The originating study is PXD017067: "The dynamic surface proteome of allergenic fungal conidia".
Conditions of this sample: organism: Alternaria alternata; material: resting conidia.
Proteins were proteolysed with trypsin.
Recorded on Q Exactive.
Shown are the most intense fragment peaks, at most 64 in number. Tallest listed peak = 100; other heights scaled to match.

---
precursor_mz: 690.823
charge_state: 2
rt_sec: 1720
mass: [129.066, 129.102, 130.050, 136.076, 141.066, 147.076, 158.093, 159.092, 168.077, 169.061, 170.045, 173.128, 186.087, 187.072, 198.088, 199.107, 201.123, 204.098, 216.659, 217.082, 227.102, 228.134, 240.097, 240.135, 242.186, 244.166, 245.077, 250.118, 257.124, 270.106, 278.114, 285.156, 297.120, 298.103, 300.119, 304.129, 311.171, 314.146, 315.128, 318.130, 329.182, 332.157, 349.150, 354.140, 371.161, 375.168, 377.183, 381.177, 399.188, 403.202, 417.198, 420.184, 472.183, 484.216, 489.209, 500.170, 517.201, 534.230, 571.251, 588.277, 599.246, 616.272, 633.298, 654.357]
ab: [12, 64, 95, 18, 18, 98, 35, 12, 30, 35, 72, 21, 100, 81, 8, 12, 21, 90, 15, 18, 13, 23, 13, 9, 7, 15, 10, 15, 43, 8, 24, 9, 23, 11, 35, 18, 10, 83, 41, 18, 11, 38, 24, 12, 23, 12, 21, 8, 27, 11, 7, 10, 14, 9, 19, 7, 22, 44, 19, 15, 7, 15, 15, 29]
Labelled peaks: 147.076 = y1 | 204.098 = y2 | 332.157 = y3 | 186.087 = b2 | 257.124 = b3 | 534.230 = b5 | 633.298 = b6 | 129.066 = y1-H2O | 130.050 = y1-NH3 | 187.072 = y2-NH3 | 314.146 = y3-H2O | 315.128 = y3-NH3 | 168.077 = b2-H2O | 169.061 = b2-NH3 | 240.097 = b3-NH3 | 354.140 = b4-NH3 | 517.201 = b5-NH3 | 616.272 = b6-NH3 | 158.093 = a2 | 173.128 = internal TV-CO | 201.123 = internal TV | 217.082 = internal SE | 228.134 = internal VQ | 250.118 = internal NY-CO | 278.114 = internal NY | 285.156 = internal VQG | 300.119 = internal SET-H2O | 311.171 = internal TVQ-H2O | 318.130 = internal SET | 329.182 = internal TVQ | 349.150 = internal ANY | 377.183 = internal NYV | 417.198 = internal VSET | 136.076 = immonium Y
Putative peptide: NAANYVSETVQGQ, near certain, 99%
Modified residues: none
Calculated monoisotopic mass: 1379.6317 Da
Share of listed intensity explained: 69%
Bonds covered: 7 of 12
Precursor neutral mass: 1379.631 Da